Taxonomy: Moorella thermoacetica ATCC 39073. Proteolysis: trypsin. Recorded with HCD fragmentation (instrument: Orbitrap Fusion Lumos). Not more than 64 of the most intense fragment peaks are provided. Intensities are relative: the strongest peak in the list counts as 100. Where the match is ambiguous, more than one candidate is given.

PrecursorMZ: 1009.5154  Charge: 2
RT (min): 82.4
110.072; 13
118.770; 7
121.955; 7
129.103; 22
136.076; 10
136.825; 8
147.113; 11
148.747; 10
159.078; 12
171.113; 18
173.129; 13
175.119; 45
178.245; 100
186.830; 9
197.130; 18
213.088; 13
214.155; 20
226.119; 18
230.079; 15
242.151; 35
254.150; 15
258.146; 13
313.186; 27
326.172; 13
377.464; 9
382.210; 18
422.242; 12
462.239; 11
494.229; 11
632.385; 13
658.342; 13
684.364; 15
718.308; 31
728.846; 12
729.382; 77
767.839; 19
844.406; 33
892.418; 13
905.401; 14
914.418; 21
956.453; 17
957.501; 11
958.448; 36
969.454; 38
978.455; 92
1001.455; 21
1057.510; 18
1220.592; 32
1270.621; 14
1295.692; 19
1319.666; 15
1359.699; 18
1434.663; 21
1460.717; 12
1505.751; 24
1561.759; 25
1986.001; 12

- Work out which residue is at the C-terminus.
  It is arginine (R).

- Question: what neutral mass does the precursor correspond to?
  It comes to 2017.016 Da, via (m/z − 1.00728) × 2.

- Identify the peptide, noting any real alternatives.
  QLASLADVYVNDAFGAAHR
P(correct): 90%

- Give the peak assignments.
  m/z 110.072: Imm-H
m/z 136.076: Imm-Y
m/z 175.119: y1
m/z 214.155: a2
m/z 242.151: b2
m/z 313.186: b3
m/z 382.210: b4-H2O
m/z 658.342: y6
m/z 729.382: y7
m/z 844.406: y8
m/z 958.448: y9
m/z 1057.510: y10
m/z 1220.592: y11
m/z 1319.666: y12
m/z 1434.663: y13

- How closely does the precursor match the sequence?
  Computed m/z 1009.5081, giving +7.2 ppm error.

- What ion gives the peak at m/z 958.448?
  m/z 958.448 is due to y9, that is, the last 9 residues (NDAFGAAHR), charge 1+.

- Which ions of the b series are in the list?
  b2 and b3.

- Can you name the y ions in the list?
  y1, y6, y7, y8, y9, y10, y11, y12 and y13.